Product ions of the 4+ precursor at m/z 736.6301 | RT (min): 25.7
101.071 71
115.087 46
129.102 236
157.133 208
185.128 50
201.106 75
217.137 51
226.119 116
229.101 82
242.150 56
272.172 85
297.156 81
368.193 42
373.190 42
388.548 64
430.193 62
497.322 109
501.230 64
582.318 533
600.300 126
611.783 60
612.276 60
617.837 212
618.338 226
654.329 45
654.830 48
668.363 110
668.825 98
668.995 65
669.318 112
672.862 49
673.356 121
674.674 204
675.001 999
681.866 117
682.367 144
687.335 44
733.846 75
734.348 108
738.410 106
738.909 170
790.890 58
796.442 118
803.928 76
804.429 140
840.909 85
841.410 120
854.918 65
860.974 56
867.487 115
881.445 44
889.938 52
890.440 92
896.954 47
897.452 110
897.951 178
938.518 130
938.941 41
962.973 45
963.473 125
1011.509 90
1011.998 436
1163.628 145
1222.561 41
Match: DGKEAVSKDYEIMLKAPNASQGNPKPR
Confidence: very likely
Modifications: none | Error: -0.2 ppm | Explained intensity: 14% | Cleavages seen: 9 of 26 | Source protein: Uncharacterized protein (CXU22_05370, A0A2N8HDR7) | Observed mass: 2942.491 Da
Assigned peaks: 600.300 -> b6+ | 796.442 -> y7+ | 669.318 -> b7-H2O+ | 497.322 -> y4+ | 734.348 -> b13++ iso1 | 272.172 -> y2+ | 733.846 -> b13++ | 101.071 -> immonium Q | 501.230 -> b5+ | 430.193 -> b4+ | 611.783 -> b11++ | 881.445 -> b16-NH3++ | 687.335 -> b7+ | 1222.561 -> b11+

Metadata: organism=Akkermansia muciniphila ATCC BAA-835. The protease here was trypsin. The instrument in this experiment was Orbitrap Exploris 480; ions were fragmented by HCD.